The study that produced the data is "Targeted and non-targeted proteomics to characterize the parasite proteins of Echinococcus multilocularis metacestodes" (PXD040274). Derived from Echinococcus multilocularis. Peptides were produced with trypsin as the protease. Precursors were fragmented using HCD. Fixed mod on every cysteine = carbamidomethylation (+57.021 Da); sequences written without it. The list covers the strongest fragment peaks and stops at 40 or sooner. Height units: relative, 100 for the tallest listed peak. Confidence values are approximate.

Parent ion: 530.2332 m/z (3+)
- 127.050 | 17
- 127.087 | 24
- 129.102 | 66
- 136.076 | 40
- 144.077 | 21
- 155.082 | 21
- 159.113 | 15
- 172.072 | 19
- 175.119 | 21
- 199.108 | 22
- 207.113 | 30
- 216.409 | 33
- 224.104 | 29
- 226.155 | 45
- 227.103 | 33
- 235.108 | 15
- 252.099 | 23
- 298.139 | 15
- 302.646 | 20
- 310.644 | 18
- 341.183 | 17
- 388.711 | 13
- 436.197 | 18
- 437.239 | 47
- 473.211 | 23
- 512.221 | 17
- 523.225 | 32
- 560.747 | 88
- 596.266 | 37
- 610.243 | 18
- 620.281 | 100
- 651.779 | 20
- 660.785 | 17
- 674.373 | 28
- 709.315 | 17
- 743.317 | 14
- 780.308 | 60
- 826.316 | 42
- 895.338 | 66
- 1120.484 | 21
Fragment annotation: 175.119 is y(1) +R; 436.197 is y(3) +TC; 523.225 is y(4) +S; 620.281 is y(5) +P; 310.644 is y(5)^2; 780.308 is y(6) +C; 895.338 is y(7) +D; 512.221 is y(8)^2 +K; 1120.484 is y(9) +P; 560.747 is y(9)^2; 596.266 is y(10)^2 +A; 660.785 is y(11)^2 +E; 709.315 is y(12)^2 +P; 473.211 is y(12)^3; 172.072 is b(2) +NG; 651.779 is y(11)-H2O^2; 252.099 is b(3)-NH3; 144.077 is a(2); 127.087 is int(GP-CO); 155.082 is int(GP); 199.108 is int(PE-CO); 226.155 is int(PK); 227.103 is int(PE); 298.139 is int(PEA); 341.183 is int(PKD)
Ranking:
* NGPEAPKDCPSTCR (99%)
Mods: only the fixed ones
Elemental formula: C62H101N21O24S2
Calculated mass: 1587.6770 Da
Share of listed intensity explained: 65%
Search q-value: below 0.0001
Protein match: UDP-N-acetylglucosamine diphosphorylase (EmuJ_000774100, A0A068Y6L6)
Protein's organism: Echinococcus multilocularis
Order taken from the database: N1-G2, T12-C13